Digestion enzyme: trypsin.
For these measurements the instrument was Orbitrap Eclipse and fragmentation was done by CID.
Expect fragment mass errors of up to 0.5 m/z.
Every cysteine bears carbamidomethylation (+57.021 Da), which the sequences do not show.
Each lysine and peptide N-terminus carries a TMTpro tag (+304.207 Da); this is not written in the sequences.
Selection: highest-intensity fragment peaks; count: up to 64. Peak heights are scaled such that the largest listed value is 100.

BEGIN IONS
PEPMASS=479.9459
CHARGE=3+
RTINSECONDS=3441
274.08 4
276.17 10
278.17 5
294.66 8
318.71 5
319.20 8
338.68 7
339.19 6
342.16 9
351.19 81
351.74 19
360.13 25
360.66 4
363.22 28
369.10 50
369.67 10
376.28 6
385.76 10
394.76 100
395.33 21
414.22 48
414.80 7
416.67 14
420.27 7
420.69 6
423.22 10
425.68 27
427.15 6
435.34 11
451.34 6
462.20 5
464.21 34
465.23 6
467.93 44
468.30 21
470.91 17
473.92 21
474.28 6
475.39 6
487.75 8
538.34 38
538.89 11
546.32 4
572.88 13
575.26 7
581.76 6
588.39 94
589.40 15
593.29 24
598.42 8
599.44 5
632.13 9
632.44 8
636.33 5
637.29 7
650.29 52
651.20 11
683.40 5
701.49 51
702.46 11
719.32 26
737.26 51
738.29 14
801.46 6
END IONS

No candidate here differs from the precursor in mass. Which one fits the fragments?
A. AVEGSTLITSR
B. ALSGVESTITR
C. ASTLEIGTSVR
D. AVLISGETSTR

The answer is AVLISGETSTR, option D.

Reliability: confident
Annotated peaks:
276.17  y2
363.22  y3
369.10  y7 2+
376.28  b1
385.76  b5-H2O 2+
394.76  b5 2+
414.22  b6-H2O 2+
423.22  b6 2+
425.68  y8 2+
464.21  y4
465.23  y4 M+1
487.75  b7 2+
538.34  b8 2+
572.88  b9-H2O 2+
575.26  y5-H2O
588.39  b3
589.40  b3 M+1
593.29  y5
650.29  y6
651.20  y6 M+1
701.49  b4
702.46  b4 M+1
719.32  y7-H2O
737.26  y7
738.29  y7 M+1